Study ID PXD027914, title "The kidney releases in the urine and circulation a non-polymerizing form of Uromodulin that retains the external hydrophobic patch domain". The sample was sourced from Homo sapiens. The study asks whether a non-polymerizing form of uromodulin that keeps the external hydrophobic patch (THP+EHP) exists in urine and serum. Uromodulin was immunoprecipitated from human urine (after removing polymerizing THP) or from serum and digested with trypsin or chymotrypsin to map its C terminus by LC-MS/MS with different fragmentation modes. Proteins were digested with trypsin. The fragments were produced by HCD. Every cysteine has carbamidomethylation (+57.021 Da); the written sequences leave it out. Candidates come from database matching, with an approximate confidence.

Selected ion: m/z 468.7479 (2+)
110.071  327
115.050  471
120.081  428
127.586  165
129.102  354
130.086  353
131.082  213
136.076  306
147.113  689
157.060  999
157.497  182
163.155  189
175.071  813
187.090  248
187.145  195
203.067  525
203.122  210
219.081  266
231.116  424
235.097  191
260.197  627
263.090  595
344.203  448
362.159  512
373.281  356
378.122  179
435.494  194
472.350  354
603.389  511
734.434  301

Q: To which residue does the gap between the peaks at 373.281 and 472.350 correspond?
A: The separation is 99.069, consistent with valine (V) at residue mass 99.068.

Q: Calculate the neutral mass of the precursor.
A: Multiplying (m/z − 1.00728) by 2 gives a neutral mass of 935.481 Da.

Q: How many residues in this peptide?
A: Peptide length = 8 residues.

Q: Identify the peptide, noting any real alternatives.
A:
- SDMMVLLK - 99%

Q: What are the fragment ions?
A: 147.113 y1; 260.197 y2; 373.281 y3; 472.350 y4; 603.389 y5; 734.434 y6; 203.067 b2; 129.102 y1-H2O; 130.086 y1-NH3; 175.071 a2; 344.203 internal MVL; 362.159 internal MMV